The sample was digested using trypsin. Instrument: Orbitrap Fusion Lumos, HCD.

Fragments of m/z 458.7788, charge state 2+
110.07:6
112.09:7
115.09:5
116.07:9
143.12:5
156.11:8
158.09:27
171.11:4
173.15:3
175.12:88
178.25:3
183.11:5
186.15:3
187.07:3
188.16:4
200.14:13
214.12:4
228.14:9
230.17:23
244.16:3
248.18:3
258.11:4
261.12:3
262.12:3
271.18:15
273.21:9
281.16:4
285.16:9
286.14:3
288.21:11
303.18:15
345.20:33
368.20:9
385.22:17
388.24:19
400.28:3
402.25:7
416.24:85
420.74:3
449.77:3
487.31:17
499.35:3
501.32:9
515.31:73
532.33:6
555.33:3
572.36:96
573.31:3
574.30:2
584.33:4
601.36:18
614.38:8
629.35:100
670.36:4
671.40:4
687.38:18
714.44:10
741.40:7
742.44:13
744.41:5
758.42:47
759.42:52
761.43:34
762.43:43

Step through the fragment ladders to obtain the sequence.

Neutral mass 915.543 Da (precursor m/z 458.7788, 2+).

y-ion series, C-terminus onward, starting at 19.018 (water plus a proton):
y1 175.12: +156.10 = R
y? 303.18: +128.06 = a gap that could be Q, or A + G
y? 574.30: +271.12 = a gap that could be D + R
Subtracting the last y ion from MH+: 342.25 = L/I with the terminal +229.16

Stepping through the b ions from the N-terminus, beginning from a proton (1.007):
b2 400.28: +399.27 = a gap that could be A + V, or G + L/I, after taking off the terminal +229.16
b3 499.35: +99.07 = V
b4 614.38: +115.03 = D
b5 671.40: +57.02 = G
b6 742.44: +71.04 = A
Delta (MH+ - H2O - last b): 156.10 = R

Joining the ladders at b 400.28 and y 574.30: 57.02 = G

The matching peptide is [TMT6plex]-IGVDGAR; 915.534 Da is its calculated mass. The mass differences alone cannot distinguish L from I.

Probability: 95%
Interpreted peaks: 112.09 [immonium R-NH3], 158.09 [y1-NH3], 175.12 [y1], 230.17 [tag ion], 303.18 [y3], 400.28 [b2], 449.77 [precursor-H2O²⁺], 499.35 [b3], 574.30 [y6], 614.38 [b4], 671.40 [b5], 714.44 [a6], 742.44 [b6]